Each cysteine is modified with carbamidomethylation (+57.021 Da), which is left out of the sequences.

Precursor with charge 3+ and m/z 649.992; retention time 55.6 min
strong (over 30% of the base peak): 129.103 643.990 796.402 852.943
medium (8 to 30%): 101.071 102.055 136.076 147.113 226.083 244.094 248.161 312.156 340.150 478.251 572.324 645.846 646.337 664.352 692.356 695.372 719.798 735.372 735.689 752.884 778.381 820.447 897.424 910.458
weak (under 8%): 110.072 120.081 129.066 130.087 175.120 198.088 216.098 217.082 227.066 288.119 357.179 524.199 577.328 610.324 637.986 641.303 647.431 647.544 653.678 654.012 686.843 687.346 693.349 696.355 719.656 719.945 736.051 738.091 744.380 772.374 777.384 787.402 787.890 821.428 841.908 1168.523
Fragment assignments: y1 +K at 147.113, y2 +T at 248.161, y4 +TE at 478.251, y6 +SV at 664.352, y8 +GV at 820.447, y11++ +RNE at 610.324, y13++ +VA at 695.372, y14++ +D at 752.884, y15++ +S at 796.402, y16++ +I at 852.943, y17++ +D at 910.458, b2 +QD at 244.094, b3 +I at 357.179, y1-H2O at 129.103, y1-NH3 at 130.087, y6-H2O at 646.337, y15-H2O++ at 787.402, y15-NH3++ at 787.890, b2-H2O at 226.083, b2-NH3 at 227.066, b3-NH3 at 340.150, b11-NH3 at 1168.523, b15-H2O++ at 777.384, b16-H2O++ at 841.908, a1 at 101.071, a2 at 216.098, prec-H2O+++ at 643.990, Imm-E at 102.055
ID: QDISDVARNEGVSVTETK - secure
Modifications: none
Formula: C79H134N24O33
Residues whose order the peaks leave open: V6-A7, R8-E10, G11-V12, S13-V14, T15-E16

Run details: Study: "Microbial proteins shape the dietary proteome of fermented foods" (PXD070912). Sample details: material: tempeh; extract: SDS lysate, S-Trap tryptic peptides. Enzymatic digestion was performed using trypsin. The instrument in this experiment was Orbitrap Exploris 480; ions were fragmented by HCD.